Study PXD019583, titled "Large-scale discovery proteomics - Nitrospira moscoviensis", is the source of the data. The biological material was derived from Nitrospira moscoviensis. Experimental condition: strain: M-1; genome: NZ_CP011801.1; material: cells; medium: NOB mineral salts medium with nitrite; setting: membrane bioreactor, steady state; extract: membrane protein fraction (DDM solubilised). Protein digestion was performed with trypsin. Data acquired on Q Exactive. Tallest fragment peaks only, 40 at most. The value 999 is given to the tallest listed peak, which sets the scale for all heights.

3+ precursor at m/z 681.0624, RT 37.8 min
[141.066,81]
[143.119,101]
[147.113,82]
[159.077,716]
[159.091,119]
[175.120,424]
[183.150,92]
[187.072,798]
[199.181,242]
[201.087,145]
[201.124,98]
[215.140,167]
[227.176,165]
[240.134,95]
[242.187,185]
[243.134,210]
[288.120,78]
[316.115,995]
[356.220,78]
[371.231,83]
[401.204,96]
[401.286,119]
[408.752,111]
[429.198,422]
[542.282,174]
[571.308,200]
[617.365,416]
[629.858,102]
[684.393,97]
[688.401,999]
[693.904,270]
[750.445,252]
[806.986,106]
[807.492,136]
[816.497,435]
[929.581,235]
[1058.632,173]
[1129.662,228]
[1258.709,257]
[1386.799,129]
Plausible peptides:
* DAELIIKEAELKASELIR [90%]
Elemental formula: C90H157N23O30
Precursor error: +9.2 ppm
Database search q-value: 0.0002
Protein match: Putative Cell division protein DivIVA (NITMOv2_0633, A0A0K2G888)
Protein's organism: Nitrospira moscoviensis
Measured neutral mass: 2040.165 Da
Order taken from the database: D1-A2, S14-E15
Labelled peaks:
688.40  y6
316.12  b3
187.07  b2
159.08  a2
816.50  y7
175.12  y1
429.20  b4
617.37  y5
693.90  y12++
1258.71  y11
750.45  y13++
199.18  internal LI-CO
929.58  y8
1129.66  y10
243.13  internal EL
242.19  internal IK
542.28  b5
1058.63  y9
215.14  internal EL-CO
227.18  internal LI
201.09  internal AE
807.49  y14++ M+1
1386.80  y12
401.29  y3
408.75  y7++
806.99  y14++
629.86  y11++
401.20  a4
371.23  internal IKE
288.12  a3
356.22  internal ELI